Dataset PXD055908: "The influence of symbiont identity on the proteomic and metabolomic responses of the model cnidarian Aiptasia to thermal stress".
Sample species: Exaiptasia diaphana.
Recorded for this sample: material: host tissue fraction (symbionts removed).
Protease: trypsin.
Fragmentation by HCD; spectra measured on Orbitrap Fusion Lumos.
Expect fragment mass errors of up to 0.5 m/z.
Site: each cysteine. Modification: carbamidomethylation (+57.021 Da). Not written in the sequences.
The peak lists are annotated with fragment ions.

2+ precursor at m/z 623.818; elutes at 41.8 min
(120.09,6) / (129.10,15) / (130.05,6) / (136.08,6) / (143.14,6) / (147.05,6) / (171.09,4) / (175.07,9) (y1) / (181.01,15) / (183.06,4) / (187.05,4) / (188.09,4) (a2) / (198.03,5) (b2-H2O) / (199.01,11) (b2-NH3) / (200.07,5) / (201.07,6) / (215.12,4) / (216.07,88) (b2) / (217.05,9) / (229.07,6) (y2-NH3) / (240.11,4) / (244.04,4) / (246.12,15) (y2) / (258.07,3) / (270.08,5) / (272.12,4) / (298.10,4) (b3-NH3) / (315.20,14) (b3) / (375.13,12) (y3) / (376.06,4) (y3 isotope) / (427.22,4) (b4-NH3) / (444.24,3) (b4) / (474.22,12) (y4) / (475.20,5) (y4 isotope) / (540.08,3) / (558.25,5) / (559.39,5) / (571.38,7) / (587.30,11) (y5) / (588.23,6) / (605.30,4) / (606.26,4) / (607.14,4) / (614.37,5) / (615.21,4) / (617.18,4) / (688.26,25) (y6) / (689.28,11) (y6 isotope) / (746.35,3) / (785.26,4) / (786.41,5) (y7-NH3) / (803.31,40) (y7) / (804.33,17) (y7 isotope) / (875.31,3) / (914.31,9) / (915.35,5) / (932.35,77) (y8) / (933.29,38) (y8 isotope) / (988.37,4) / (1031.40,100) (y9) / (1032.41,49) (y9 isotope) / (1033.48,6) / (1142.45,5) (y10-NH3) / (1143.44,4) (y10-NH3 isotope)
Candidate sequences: {"SQVEDTLVEAR": "high"}
Modified residues: none; Share of listed intensity explained: 74%; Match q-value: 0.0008; Protein match: Uncharacterized protein (A0A913XQA7); Location: 2251-2261; Species: Exaiptasia diaphana